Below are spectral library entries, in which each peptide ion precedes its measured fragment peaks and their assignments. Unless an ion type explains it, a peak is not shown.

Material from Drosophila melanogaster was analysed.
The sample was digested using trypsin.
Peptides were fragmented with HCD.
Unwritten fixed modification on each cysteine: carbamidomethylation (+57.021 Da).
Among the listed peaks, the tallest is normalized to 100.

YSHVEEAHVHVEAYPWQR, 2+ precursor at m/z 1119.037
110.072 16 H immonium
175.120 20 y1
237.136 10 int(HV)
370.152 10 b3-H2O
388.164 48 b3
459.237 8 a4
487.232 20 b4
569.285 12 y4-NH3
586.313 65 y4
616.275 17 b5
745.319 27 b6
749.376 21 y5
816.356 45 b7
820.413 29 y6
925.417 18 a8
949.456 43 y7
953.416 47 b8
993.986 16 y16++
1024.486 9 a9
1048.524 32 y8
1052.485 47 b9
1110.029 7 parent-H2O++
1110.529 14 parent-NH3++
1185.585 100 y9
1189.543 21 b10
1284.654 44 y10
1288.619 16 b11
1417.655 10 b12
1421.713 51 y11
1488.695 8 b13
1492.746 35 y12
1621.802 17 y13
1651.756 15 b14
1750.833 22 y14
Chance of being right: 99%

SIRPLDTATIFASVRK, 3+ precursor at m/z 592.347
120.081 44 F immonium
129.103 10 y1-H2O
187.145 10 int(TI-CO)
215.140 7 int(TI)
233.166 29 int(IF-CO)
261.161 36 int(IF)
354.215 9 y6++
357.224 8 b3
489.316 26 y4
560.354 56 y5
682.392 27 b6
707.423 100 y6
765.432 8 b7-H2O
783.440 18 b7
820.507 25 y7
826.483 8 a8
854.478 30 b8
921.557 14 y8
937.514 36 b9-H2O
955.521 39 b9
1068.609 13 b10
Chance of being right: 99%

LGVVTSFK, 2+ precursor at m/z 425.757
120.082 100 F immonium
129.103 89 y1-H2O
130.087 34 y1-NH3
143.118 13 a2
147.114 60 y1
171.113 15 b2
294.182 18 y2
381.216 10 y3
417.247 21 parent-NH3++
482.263 25 y4
581.331 33 y5
680.400 19 y6
737.425 60 y7
Chance of being right: 99%

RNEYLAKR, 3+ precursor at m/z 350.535
102.056 12 E immonium
136.076 97 Y immonium
175.120 42 y1
271.153 12 b2
303.215 18 y2
372.200 13 a3
374.253 92 y3
400.196 100 b3
487.337 31 y4
535.266 12 a4
563.260 51 b4
Chance of being right: 99%